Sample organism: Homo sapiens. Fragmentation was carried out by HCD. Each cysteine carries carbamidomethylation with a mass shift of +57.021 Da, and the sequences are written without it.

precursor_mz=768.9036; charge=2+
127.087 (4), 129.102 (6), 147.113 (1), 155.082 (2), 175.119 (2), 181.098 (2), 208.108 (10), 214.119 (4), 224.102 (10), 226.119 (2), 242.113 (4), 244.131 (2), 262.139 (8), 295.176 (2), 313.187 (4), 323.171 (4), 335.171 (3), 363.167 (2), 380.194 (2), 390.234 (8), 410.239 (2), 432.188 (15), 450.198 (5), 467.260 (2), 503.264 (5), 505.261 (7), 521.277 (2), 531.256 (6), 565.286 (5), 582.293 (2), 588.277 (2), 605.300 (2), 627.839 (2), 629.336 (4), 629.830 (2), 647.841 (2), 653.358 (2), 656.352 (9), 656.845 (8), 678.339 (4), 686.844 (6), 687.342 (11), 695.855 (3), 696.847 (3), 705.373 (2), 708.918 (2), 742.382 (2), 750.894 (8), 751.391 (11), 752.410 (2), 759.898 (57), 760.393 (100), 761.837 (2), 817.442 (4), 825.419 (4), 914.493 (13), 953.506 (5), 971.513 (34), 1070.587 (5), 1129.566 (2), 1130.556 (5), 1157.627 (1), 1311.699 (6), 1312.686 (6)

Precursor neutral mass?
Taking the proton mass 1.00728 off the m/z and then multiplying by 2 gives 1535.793 Da.

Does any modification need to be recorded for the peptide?
No, there is none to report.

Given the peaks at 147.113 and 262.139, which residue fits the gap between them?
Here the gap is 115.026, a match for aspartate (D) with its residue mass of 115.027.

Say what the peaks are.
y1 = 147.11 | y2 = 262.14 | y3 = 390.23 | y4 = 505.26 | y7 = 817.44 | y8 = 914.49 | y9 = 971.51 | y10 = 1070.59 | y11 = 1157.63 | y12^2 = 627.84 | y13 = 1311.70 | y13^2 = 656.35 | b2 = 226.12 | b4 = 380.19 | b14^2 = 695.86 | y1-H2O = 129.10 | y2-H2O = 244.13 | y9-H2O = 953.51 | y13-NH3^2 = 647.84 | b2-H2O = 208.11 | b4-NH3 = 363.17 | b5-NH3 = 450.20 | b7-H2O = 605.30 | b12-H2O = 1129.57 | b12-NH3 = 1130.56 | b12-H2O^2 = 565.29 | b13-H2O^2 = 629.34 | b13-NH3^2 = 629.83 | b14-H2O^2 = 686.84 | b14-NH3^2 = 687.34 | precursor-H2O^2 = 759.90 | precursor-NH3^2 = 760.39 | internal PG-CO = 127.09 | internal PG = 155.08 | internal GPS-H2O = 224.10 | internal GPS = 242.11 | internal PSK-H2O = 295.18 | internal PSK = 313.19 | internal PPSK = 410.24

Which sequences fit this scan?
QPGPSVGPPSKDKDK
Match confidence: 99%